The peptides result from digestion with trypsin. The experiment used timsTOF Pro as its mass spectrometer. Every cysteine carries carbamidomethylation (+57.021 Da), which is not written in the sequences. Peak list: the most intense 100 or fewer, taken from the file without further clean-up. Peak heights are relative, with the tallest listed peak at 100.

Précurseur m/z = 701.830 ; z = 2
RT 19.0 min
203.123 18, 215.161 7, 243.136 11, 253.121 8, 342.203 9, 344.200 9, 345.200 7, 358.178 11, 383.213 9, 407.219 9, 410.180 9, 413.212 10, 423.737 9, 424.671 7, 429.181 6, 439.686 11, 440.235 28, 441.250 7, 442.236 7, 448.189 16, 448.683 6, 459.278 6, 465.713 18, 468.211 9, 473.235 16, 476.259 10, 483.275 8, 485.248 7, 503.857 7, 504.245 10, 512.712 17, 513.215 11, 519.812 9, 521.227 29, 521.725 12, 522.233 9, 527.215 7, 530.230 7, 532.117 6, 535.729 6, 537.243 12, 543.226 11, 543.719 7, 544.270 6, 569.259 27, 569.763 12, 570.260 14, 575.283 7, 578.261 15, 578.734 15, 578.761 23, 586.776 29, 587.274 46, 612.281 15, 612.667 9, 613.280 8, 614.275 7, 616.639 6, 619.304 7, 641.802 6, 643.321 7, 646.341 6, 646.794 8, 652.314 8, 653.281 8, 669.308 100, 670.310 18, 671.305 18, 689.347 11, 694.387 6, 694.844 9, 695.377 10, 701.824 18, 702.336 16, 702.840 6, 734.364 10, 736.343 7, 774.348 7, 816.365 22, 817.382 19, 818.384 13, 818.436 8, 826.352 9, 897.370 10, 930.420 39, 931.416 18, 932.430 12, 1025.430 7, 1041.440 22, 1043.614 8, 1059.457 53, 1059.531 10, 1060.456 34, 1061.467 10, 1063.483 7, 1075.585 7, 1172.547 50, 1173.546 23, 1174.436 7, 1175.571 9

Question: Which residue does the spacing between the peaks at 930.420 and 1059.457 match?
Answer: The interval measures 129.037 and matches glutamate (E), residue mass 129.043.

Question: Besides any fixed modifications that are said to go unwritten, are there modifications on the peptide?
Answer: No, none.

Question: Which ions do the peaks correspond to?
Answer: 383.213: y3, 440.235: y4, 612.281: y6, 669.308: y7, 816.365: y8, 930.420: y9, 465.713: y9++, 1059.457: y10, 530.230: y10++, 1172.547: y11, 586.776: y11++, 344.200: b3, 473.235: b4, 587.274: b5, 734.364: b6, 537.243: y5-H2O, 1041.440: y10-H2O, 521.227: y10-H2O++, 578.261: y11-NH3++, 774.348: b7-NH3, 203.123: a2, 701.824: precursor++, 342.203: int VLE, 504.245: int LENF, 521.725: y10-H2O++ 13C, 613.280: y6 13C, 670.310: y7 13C, 931.416: y9 13C, 1060.456: y10 13C, 1061.467: y10 13C2, 1173.546: y11 13C

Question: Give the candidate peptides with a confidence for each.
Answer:
1. MVLENFGGDGHAR, probability 0.99

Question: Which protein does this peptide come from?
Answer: Fibrinogen alpha chain (JEQ12_007053, A0A835ZZ97), residues 288 to 300; it is shared, with other genes numbering 1.

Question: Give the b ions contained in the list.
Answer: b3, b4, b5 and b6.

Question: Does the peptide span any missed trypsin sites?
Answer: The peptide contains none.